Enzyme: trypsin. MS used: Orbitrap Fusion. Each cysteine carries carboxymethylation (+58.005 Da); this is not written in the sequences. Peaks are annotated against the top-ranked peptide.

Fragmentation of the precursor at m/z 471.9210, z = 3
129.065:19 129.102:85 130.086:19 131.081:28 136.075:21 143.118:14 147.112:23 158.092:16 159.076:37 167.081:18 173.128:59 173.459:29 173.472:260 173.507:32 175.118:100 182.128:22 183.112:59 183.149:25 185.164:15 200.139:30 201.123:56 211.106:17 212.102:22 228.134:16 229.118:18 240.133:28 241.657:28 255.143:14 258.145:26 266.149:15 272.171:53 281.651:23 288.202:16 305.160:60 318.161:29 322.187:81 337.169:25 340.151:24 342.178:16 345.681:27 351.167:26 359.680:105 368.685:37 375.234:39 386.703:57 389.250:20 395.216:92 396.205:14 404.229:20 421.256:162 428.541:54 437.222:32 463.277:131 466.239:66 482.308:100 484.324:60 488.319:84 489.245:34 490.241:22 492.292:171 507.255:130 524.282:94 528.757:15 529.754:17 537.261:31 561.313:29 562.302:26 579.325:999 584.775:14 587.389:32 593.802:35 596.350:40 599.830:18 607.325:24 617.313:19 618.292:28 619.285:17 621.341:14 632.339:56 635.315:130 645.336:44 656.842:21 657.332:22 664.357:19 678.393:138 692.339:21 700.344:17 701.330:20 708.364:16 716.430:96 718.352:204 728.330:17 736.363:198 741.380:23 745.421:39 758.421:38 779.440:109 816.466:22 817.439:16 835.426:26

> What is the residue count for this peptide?
It contains 13 residues.

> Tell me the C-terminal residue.
Arginine, written R.

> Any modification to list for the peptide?
Negative.

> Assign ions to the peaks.
175.118 y1 | 322.187 y2 | 421.256 y3 | 492.292 y4 | 579.325 y5 | 678.393 y6 | 779.440 y7 | 507.255 b5 | 635.315 b6 | 318.161 b6++ | 736.363 b7 | 368.685 b7++ | 835.426 b8 | 158.092 y1-NH3 | 305.160 y2-NH3 | 404.229 y3-NH3 | 561.313 y5-H2O | 562.302 y5-NH3 | 281.651 y5-NH3++ | 255.143 b3-H2O | 342.178 b4-H2O | 489.245 b5-H2O | 618.292 b6-NH3 | 718.352 b7-H2O | 359.680 b7-H2O++ | 708.364 a7 | 131.081 int. SA-CO | 159.076 int. SA | 173.128 int. TV-CO | 183.112 int. TV-H2O | 201.123 int. TV | 240.133 int. VSA-H2O | 258.145 int. VSA

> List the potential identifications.
KGSSFQTVSAVFR
Estimated confidence: 99%
Further peaks fit a co-eluting peptide: KQEVFLANPIPR (3+, m/z 471.27): 272.171 y2 | 482.308 y4 | 596.350 y5 | 632.339 b5 | 745.421 b6 | 816.466 b7